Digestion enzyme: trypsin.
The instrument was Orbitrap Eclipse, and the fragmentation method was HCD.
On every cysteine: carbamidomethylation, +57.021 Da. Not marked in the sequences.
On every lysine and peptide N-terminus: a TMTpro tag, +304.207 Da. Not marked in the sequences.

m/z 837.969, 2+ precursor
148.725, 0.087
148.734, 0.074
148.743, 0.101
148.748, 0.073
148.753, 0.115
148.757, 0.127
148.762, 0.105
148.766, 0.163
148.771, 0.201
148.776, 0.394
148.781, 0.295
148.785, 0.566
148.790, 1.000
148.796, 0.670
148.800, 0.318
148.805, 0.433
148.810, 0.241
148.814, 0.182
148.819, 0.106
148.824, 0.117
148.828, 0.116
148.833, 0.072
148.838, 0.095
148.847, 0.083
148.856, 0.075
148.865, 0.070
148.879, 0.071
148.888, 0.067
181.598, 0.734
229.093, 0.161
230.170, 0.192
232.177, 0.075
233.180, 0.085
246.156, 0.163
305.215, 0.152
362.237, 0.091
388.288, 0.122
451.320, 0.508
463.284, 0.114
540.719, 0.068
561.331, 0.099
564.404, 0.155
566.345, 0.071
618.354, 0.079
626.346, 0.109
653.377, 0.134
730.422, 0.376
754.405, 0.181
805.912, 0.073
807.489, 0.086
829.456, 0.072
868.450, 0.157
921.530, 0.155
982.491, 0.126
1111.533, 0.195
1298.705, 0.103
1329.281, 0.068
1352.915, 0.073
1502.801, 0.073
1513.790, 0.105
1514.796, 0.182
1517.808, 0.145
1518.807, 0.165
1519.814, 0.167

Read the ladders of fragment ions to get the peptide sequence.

Charge 2+ and m/z 837.969 put the neutral mass of the precursor at 1673.923 Da.

y series, read from the C-terminus, beginning at water plus a proton (19.018):
y1 451.320: +432.302 = K(+304.21)
y2 564.404: +113.084 = L/I
y4 807.489: +243.085 = a gap that could be D + Q, or E + N, or G + W
y5 921.530: +114.041 = N
What is left from the last y ion to MH+: 753.40 = a gap, left open

b series, N-terminal residue first, counted from a proton (1.007):
b1 362.237: +361.230 = G with the terminal +304.21
b2 463.284: +101.047 = T
b3 626.346: +163.062 = Y
b4 754.405: +128.059 = Q
b5 868.450: +114.045 = N
b6 982.491: +114.041 = N
b7 1111.533: +129.042 = E
How far from the last b ion to MH+ minus water? 545.39 = a gap that could be K(+304.21) + L/I

So the match is GTYQNNELK, and its mass works out to 1673.923 Da. Telling L from I takes more than these masses.

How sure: 0.99
Peaks accounted for:
* 305.215 = whole tag
* 362.237 = b1
* 451.320 = y1
* 463.284 = b2
* 564.404 = y2
* 626.346 = b3
* 754.405 = b4
* 807.489 = y4
* 829.456 = prec-NH3++
* 868.450 = b5
* 921.530 = y5
* 982.491 = b6
* 1111.533 = b7